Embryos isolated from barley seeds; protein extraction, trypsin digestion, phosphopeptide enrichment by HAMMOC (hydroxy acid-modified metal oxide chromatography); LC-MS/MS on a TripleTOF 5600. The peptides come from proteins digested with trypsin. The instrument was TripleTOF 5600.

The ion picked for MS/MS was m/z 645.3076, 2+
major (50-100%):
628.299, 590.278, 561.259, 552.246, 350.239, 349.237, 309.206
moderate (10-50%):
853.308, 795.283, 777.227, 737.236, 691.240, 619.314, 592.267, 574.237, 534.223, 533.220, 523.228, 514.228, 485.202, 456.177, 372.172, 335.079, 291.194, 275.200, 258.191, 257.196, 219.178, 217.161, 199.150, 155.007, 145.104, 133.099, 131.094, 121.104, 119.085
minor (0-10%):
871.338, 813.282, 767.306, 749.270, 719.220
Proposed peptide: no peptide assigned